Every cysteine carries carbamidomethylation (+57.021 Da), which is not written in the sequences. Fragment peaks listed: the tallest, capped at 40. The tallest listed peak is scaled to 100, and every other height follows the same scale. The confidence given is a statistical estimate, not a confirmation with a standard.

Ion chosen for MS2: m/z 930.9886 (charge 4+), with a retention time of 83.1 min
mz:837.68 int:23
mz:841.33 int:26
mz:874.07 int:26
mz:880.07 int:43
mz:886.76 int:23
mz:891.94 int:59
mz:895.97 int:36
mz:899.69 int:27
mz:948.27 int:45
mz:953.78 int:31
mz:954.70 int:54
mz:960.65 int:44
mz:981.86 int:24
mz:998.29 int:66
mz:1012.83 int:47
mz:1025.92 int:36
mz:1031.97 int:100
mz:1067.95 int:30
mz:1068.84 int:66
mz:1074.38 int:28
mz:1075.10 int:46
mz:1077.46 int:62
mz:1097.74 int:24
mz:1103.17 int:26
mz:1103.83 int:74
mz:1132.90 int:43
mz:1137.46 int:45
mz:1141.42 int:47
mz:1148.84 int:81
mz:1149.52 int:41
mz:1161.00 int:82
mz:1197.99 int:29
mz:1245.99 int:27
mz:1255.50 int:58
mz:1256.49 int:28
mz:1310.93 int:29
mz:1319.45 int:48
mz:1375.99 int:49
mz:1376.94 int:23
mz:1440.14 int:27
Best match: QLATSQTLQLQDLQEELTSTRLELNHVQQDLK [0.99]
PTMs: none
Theoretical neutral mass: 3719.9330 Da
Backbone bonds with an ion: 11 of 31
Fragment matches:
y22(3+): 880.07
y16(2+): 948.27
y17(2+): 1012.83
y27(3+): 1074.38
y18(2+): 1077.46
y19(2+): 1141.42
y30(3+): 1161.00
y20(2+): 1197.99
y21(2+): 1255.50
y22(2+): 1319.45
y23(2+): 1375.99
y24(2+): 1440.14

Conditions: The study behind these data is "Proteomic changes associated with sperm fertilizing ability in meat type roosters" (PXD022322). Sampled organism(s): Gallus gallus. The sample: material: spermatozoa. Proteolytic enzyme: trypsin. Mass spectrometer: LTQ Orbitrap Velos. Fragment m/z values are accurate only to about 0.5.